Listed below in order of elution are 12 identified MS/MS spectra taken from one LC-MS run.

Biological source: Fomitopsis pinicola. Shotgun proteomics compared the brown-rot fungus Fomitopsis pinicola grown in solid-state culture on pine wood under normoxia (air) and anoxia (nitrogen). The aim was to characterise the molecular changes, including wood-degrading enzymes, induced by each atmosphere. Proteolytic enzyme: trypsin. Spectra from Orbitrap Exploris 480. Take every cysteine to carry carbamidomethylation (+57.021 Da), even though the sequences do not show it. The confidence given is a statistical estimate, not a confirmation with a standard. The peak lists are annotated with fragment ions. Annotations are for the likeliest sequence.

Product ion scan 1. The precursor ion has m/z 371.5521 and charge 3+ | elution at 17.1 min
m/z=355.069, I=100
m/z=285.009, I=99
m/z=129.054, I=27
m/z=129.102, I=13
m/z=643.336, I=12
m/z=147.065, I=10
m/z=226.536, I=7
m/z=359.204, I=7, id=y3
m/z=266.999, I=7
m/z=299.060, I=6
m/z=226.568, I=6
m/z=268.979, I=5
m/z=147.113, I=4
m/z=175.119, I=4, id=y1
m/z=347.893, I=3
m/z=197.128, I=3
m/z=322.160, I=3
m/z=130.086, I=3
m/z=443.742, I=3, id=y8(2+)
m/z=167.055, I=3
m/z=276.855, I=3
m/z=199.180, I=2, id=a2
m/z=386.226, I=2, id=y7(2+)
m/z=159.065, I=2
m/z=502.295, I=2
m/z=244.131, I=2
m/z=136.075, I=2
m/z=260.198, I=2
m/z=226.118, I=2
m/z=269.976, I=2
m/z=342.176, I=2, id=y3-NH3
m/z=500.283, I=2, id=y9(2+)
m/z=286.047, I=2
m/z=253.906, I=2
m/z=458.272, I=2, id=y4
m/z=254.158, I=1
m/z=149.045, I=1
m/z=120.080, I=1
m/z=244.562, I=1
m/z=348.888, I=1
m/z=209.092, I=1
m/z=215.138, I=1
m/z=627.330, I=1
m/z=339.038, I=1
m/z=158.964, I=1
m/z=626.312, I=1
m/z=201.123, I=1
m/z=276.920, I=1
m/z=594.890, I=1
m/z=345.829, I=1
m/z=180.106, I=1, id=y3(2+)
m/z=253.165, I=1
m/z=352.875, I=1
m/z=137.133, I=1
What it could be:
- ILDKGQVPSR - very likely
Chemical formula: C48H85N15O15; Backbone bonds with an ion: 6 of 9

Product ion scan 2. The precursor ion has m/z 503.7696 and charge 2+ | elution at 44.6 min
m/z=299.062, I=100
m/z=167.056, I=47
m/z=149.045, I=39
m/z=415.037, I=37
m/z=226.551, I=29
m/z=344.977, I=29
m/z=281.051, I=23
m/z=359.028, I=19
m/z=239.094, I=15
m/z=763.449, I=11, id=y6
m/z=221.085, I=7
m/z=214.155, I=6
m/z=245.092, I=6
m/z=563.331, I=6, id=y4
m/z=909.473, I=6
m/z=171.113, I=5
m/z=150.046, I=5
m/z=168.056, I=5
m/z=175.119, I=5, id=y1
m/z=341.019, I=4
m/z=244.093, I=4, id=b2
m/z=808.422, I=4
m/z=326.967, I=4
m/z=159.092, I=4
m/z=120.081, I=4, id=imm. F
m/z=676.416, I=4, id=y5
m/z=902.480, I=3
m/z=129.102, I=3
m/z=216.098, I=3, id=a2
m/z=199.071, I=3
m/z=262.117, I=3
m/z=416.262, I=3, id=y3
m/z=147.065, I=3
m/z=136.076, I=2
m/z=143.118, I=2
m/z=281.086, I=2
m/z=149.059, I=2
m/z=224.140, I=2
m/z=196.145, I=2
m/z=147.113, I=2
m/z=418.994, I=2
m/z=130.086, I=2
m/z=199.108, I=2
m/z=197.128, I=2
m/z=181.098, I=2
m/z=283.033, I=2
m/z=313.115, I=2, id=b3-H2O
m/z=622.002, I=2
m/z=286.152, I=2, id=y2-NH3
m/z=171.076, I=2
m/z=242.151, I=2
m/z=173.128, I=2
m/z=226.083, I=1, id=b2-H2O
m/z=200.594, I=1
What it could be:
- NESLFLQR - very likely
Chemical formula: C44H71N13O14; Backbone bonds with an ion: 5 of 7

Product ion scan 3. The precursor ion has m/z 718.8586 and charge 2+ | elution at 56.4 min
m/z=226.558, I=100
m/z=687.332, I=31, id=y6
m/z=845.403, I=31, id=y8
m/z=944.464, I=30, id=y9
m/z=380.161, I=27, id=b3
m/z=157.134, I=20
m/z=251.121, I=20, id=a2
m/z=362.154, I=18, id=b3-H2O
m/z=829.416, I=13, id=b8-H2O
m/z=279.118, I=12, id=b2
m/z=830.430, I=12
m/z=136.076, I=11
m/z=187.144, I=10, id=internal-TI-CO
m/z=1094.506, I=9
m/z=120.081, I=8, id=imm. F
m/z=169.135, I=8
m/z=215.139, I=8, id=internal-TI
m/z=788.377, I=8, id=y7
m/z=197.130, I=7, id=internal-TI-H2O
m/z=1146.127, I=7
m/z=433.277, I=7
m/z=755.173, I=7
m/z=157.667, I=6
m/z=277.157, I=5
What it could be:
- MFTIVGTPEANEK - near certain
Chemical formula: C63H101N15O21S; Backbone bonds with an ion: 6 of 12

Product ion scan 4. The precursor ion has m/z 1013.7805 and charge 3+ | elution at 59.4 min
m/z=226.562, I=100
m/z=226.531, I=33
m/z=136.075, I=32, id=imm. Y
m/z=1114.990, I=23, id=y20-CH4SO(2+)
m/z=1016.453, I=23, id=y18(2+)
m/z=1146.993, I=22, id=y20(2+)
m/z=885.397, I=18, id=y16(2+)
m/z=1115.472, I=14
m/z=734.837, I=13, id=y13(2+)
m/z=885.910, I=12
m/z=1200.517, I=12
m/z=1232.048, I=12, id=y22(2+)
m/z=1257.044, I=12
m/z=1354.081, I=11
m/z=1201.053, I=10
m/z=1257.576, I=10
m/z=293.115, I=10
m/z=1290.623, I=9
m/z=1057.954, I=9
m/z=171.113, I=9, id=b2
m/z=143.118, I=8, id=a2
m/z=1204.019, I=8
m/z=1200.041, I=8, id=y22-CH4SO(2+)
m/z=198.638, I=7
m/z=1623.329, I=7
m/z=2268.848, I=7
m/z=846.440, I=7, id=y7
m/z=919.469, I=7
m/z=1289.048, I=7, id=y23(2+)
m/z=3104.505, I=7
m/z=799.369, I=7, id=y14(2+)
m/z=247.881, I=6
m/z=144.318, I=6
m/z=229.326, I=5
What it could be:
- VAYENGINM(ox)FDTAEGYSEGESEREIGR - very likely
Chemical formula: C127H191N35O50S; Backbone bonds with an ion: 9 of 26; From protein: NADP-dependent oxidoreductase domain-containing protein (FOMPIDRAFT_1021762, S8G2E3); Protein positions: 50-76

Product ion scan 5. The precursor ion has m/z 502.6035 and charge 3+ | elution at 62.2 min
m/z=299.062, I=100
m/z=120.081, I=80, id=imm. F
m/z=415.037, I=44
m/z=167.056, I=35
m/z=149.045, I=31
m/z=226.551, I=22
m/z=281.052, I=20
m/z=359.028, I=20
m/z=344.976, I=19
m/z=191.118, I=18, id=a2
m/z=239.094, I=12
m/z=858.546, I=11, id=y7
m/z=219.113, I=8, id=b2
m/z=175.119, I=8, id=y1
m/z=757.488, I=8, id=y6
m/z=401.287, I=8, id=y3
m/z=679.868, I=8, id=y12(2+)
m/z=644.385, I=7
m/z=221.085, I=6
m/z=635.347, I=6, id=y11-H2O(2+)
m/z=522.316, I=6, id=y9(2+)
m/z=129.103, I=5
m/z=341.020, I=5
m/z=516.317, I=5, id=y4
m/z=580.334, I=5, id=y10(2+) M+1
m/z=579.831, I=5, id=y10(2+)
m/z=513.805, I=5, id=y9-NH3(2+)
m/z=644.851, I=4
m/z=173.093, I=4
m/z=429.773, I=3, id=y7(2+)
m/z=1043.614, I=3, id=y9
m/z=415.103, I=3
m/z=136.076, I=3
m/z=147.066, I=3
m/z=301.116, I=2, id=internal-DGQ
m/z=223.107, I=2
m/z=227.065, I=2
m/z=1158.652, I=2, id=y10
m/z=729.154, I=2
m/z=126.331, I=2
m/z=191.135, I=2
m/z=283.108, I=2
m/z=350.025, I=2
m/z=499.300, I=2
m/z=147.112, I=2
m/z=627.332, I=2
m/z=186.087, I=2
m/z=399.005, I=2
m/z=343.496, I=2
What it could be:
- FAEDGQTLKDLLR - near certain
Chemical formula: C66H108N18O22; Backbone bonds with an ion: 9 of 12; From protein: Transaldolase (FOMPIDRAFT_1025945, S8F8Q4); Protein positions: 309-321

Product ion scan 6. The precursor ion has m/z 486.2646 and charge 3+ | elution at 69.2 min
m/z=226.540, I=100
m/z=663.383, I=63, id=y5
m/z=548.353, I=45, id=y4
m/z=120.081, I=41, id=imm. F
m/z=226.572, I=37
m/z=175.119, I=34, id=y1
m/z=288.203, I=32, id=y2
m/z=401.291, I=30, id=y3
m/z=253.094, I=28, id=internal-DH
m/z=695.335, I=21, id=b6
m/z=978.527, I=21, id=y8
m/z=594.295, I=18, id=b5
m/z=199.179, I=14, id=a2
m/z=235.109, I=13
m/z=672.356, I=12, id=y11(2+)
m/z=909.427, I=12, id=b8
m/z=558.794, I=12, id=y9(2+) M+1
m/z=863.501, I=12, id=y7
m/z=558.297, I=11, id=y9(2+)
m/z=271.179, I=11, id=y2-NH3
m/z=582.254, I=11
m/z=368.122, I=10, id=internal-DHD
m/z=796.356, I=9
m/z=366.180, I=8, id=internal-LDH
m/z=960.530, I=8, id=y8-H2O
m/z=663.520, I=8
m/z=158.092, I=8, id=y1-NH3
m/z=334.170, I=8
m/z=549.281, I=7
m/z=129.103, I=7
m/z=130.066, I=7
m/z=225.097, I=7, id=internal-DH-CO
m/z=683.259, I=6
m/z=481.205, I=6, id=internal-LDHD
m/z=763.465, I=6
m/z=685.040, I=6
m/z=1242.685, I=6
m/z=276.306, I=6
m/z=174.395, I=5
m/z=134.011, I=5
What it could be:
- ILDHDTVDFILR - near certain
Chemical formula: C66H105N17O20; Backbone bonds with an ion: 10 of 11; From protein: CNNM transmembrane domain-containing protein (FOMPIDRAFT_1163886, S8E8J1); Protein positions: 251-262

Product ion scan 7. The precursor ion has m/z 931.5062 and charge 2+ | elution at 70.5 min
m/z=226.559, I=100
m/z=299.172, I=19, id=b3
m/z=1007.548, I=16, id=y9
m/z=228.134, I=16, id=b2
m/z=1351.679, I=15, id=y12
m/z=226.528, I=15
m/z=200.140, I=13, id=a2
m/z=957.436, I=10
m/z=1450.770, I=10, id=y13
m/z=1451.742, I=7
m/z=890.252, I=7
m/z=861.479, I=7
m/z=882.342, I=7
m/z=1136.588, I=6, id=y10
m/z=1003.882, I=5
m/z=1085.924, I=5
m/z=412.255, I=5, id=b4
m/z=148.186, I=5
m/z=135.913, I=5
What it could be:
- NIALVSQEPTLYSGTIR - very likely
Chemical formula: C82H136N22O27; Backbone bonds with an ion: 6 of 16; From protein: ABC multidrug transporter MDR1 (FOMPIDRAFT_1021469, S8ELP5); Protein positions: 1161-1177

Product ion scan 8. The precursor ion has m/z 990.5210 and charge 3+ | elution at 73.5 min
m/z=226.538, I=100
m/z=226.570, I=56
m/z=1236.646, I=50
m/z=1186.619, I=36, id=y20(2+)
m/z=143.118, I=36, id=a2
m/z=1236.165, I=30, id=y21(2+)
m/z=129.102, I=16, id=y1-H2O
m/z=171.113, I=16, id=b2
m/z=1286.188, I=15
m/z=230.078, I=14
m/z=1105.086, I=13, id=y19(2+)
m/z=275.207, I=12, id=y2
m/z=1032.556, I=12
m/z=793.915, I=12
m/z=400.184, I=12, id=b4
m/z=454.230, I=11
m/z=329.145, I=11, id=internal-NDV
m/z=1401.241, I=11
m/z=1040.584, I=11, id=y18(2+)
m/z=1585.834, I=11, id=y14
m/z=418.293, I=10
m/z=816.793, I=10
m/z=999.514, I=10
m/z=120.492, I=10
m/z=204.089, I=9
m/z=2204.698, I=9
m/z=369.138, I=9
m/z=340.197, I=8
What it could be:
- GINDVVYEQRPIPDISDDEVLVEVKK - very likely
Chemical formula: C131H213N33O45; Backbone bonds with an ion: 8 of 25; From protein: Enoyl reductase (ER) domain-containing protein (FOMPIDRAFT_1022297, S8FR83); Protein positions: 11-36

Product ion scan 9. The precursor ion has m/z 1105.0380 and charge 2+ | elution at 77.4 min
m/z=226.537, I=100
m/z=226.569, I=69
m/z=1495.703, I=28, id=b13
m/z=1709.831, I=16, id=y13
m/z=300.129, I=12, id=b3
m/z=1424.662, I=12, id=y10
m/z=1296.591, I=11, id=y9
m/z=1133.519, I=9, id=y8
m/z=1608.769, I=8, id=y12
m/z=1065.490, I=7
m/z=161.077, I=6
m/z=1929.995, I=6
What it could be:
- NGQSITIAQYYQQVYNYR - very likely
Chemical formula: C99H145N27O31; Backbone bonds with an ion: 7 of 17; From protein: Argonaute-like protein (FOMPIDRAFT_1023402, S8ECS4); Protein positions: 345-362

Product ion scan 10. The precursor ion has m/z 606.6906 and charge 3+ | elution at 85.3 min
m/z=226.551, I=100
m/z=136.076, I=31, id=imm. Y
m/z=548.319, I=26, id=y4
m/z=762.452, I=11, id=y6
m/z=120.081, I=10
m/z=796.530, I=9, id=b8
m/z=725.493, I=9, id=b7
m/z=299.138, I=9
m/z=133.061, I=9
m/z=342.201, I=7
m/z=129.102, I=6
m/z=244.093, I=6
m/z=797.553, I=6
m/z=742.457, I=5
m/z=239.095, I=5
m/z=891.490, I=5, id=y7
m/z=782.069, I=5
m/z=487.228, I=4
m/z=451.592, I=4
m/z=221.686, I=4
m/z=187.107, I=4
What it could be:
- KLITVVAAMETLPLYR - very likely
Chemical formula: C84H144N20O22S; Backbone bonds with an ion: 5 of 15; From protein: Protein kinase domain-containing protein (FOMPIDRAFT_1049984, S8E4W1); Protein positions: 245-260

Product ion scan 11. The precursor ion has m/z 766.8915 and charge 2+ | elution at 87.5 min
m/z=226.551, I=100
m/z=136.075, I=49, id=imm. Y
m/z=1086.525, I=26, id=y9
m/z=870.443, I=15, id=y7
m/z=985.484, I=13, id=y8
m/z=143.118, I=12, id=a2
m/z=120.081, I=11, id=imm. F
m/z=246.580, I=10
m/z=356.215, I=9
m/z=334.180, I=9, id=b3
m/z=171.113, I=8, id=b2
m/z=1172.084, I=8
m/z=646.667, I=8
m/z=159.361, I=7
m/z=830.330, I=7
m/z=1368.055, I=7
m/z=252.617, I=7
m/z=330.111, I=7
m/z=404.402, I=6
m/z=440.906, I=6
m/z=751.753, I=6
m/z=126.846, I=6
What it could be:
- VAYLTDFVNFTSR - very likely
Chemical formula: C71H105N17O21; Backbone bonds with an ion: 5 of 12; From protein: Globin-sensor domain-containing protein (FOMPIDRAFT_1022220, S8FQR0); Protein positions: 77-89

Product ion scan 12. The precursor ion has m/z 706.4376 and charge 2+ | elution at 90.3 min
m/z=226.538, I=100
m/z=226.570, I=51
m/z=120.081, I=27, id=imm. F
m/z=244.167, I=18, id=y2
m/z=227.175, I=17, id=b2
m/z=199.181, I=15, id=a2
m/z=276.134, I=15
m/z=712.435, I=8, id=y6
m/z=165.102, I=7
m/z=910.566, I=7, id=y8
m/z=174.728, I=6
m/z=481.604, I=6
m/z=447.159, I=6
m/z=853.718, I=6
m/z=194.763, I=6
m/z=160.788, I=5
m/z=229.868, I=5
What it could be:
- LLFQVVNLQIPK - very likely
Chemical formula: C68H114N16O16; Backbone bonds with an ion: 4 of 11